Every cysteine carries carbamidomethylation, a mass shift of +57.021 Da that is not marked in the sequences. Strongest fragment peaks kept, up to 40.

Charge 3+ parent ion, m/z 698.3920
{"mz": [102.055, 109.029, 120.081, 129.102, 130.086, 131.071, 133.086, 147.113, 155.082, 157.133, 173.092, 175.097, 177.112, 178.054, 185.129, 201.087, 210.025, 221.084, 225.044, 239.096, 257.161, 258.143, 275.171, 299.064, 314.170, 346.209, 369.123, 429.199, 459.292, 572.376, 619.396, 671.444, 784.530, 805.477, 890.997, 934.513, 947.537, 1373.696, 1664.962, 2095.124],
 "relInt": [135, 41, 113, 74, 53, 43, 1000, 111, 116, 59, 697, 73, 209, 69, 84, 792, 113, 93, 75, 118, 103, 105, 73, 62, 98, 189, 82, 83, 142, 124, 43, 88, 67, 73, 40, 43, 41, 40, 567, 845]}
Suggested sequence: AELDPQRLEQELVLLAQK
Confidence in the match: firm, 99%
Not ruled out: none close
Chemical formula: C92H157N25O30 | Calculated mass: 2092.1528 Da | Explained intensity: 52% | Bonds covered: 10 of 17 | Stretches of unproven order: A1-E2, P5-E11
Labelled peaks: imm(E) 102.055 | y(1)-H2O 129.102 | y(1)-NH3 130.086 | y(1) 147.113 | LA-CO internal 157.133 | a(2) 173.092 | LA internal 185.129 | b(2) 201.087 | y(2)-H2O 257.161 | y(2)-NH3 258.143 | y(2) 275.171 | b(3) 314.170 | y(3) 346.209 | b(4) 429.199 | y(4) 459.292 | y(5) 572.376 | y(6) 671.444 | y(7) 784.530 | y(14) 1664.962

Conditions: The protease here was trypsin. Spectrometer: Orbitrap Fusion. The software merged each recognised isotope cluster into one peak at charge 1.